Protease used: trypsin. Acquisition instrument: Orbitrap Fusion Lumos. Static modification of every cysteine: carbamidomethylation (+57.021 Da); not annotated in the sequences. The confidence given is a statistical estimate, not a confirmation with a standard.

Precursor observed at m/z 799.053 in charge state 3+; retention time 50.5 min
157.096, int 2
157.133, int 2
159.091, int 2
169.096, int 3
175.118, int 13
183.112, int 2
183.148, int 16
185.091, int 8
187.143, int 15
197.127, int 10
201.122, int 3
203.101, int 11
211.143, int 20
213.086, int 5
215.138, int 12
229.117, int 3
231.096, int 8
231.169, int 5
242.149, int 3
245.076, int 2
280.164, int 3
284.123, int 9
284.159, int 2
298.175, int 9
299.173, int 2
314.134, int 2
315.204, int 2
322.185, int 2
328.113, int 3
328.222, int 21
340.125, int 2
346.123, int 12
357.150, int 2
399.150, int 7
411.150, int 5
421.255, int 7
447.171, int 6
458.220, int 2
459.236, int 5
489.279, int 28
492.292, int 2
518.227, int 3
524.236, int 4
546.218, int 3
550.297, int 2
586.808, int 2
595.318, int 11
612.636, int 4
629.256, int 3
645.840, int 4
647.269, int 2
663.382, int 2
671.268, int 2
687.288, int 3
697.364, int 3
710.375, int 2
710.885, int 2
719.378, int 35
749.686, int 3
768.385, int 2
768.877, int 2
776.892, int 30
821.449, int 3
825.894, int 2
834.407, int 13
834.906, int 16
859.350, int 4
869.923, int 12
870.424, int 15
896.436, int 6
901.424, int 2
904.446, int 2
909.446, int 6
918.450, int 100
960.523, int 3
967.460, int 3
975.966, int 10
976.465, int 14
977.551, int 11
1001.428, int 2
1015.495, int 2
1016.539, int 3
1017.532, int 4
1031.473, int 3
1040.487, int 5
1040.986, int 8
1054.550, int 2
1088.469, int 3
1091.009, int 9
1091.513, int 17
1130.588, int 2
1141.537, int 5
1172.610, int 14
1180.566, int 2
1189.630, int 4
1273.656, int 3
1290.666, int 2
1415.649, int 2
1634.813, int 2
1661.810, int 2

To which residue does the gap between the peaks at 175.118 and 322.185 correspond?
The peaks are 147.067 apart, matching phenylalanine (F) with residue mass 147.068.

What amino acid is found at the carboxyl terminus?
Arginine, i.e. R.

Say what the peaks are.
* 918.450 = y16++
* 719.378 = y12++
* 776.892 = y13++
* 489.279 = y8++
* 1091.513 = y19++ isotope
* 834.906 = y14++ isotope
* 870.424 = y15++ isotope
* 187.143 = a2+
* 1172.610 = y10-NH3+
* 976.465 = y17++ isotope
* 175.118 = y1+
* 834.407 = y14++
* 346.123 = internal-TED
* 215.138 = b2+
* 869.923 = y15++
* 977.551 = y8+
* 595.318 = y10++
* 203.101 = internal-TT
* 975.966 = y17++
* 197.127 = b2-H2O+
* 1091.009 = y19++
* 284.123 = internal-DPA
* 298.175 = b3-H2O+
* 185.091 = internal-DP-CO
* 231.096 = internal-TE
* 1040.986 = y18++ isotope
* 399.150 = internal-DPAN[Deamidated]
* 421.255 = y3+
* 909.446 = y16-H2O++
* 447.171 = internal-TTED
* 1141.537 = y20++
* 213.086 = internal-DP
* 1040.487 = y18++
* 645.840 = y11++
* 1189.630 = y10+
* 960.523 = y8-NH3+
* 967.460 = y17-NH3++
* 201.122 = internal-EV-CO
* 546.218 = internal-PAN[Deamidated]N[Deamidated]F
* 328.113 = internal-TED-H2O
* 169.096 = internal-PA
* 1273.656 = y11-NH3+
* 1031.473 = y18-H2O++
* 229.117 = internal-EV
* 586.808 = y10-NH3++
* 647.269 = internal-PAN[Deamidated]N[Deamidated]FT
* 1290.666 = y11+
* 550.297 = y4+
* 314.134 = internal-TPD
* 245.076 = internal-ED
* 663.382 = y5+
* 710.375 = y12-H2O++
* 322.185 = y2+
* 768.385 = y13-NH3++
* 825.894 = y14-NH3++

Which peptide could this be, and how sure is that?
ITTEDPAN[Deamidated]N[Deamidated]FTPDTGRIEVFR (very strong, 99%)

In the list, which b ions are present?
b2.